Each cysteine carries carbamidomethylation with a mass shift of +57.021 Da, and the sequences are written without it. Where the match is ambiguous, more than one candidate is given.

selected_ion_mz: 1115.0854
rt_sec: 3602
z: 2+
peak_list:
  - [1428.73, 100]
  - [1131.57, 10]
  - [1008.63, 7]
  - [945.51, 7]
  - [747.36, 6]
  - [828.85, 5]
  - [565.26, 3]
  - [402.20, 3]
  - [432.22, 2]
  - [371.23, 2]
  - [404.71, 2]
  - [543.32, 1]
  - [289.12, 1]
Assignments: 432.22 [y4], 747.36 [y7], 945.51 [y9], 1131.57 [y11], 1428.73 [y14], 371.23 [b4]
Peptide: LVTGLTTDPVTGEVVSVEAADR
Estimated confidence: 0.90
Modifications: none | Matched intensity: 85% | Protein match: Amine oxidase domain-containing protein (CHLRE_13g587500v5, A0A2K3D0T7) | Location: 328-349 | Taxon: Chlamydomonas reinhardtii | Neutral mass: 2228.156 Da | Residues whose order the peaks leave open: L1-G4, L5-D8, P9-T11, G12-E13, S16-E18, A19-R22

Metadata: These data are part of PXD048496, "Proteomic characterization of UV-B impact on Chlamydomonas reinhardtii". The analysed material came from Chlamydomonas reinhardtii. Conditions of this sample: material: cells, membrane-enriched pellet; treatment: UV-B; time: 16 h; medium: High Salt Medium. The proteins had been digested by trypsin. Instrument used: Q Exactive HF.